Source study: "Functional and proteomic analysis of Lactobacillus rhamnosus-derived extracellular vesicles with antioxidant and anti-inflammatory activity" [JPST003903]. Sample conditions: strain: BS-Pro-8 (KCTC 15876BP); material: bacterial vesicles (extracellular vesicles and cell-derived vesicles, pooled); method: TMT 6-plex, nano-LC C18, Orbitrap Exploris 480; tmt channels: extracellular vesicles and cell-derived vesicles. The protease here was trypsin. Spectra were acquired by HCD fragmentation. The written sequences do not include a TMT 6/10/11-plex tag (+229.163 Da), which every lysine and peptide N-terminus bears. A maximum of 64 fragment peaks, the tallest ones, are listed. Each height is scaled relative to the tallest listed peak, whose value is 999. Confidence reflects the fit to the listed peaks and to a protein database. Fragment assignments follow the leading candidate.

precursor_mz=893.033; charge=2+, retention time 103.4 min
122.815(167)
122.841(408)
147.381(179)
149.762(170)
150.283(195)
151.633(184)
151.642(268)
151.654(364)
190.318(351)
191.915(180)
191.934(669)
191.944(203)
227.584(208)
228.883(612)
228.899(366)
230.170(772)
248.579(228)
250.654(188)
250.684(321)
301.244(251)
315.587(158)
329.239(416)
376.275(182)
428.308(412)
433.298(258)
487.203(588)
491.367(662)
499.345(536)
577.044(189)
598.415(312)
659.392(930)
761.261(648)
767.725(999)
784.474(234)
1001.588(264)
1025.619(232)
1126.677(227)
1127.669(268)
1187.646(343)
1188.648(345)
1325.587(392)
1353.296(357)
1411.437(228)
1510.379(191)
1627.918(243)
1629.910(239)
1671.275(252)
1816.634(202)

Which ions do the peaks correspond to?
{"230.170": "intact tag", "301.244": "a1", "329.239": "b1", "376.275": "y1", "428.308": "b2", "433.298": "y2", "499.345": "b3", "598.415": "b4", "659.392": "y4", "784.474": "b6", "1001.588": "y8", "1025.619": "b9", "1126.677": "b10", "1187.646": "y10", "1188.648": "y10 iso1"}

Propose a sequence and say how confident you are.
1. VVAVGEGALTPEGK [very high, 99%]

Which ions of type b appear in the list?
b1, b2, b3, b4, b6, b9 and b10.

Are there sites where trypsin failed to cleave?
It has none.

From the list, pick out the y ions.
y1, y2, y4, y8 and y10.

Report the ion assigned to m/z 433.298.
m/z 433.298 is labelled y2, which refers to the last 2 residues (GK), charge 1+.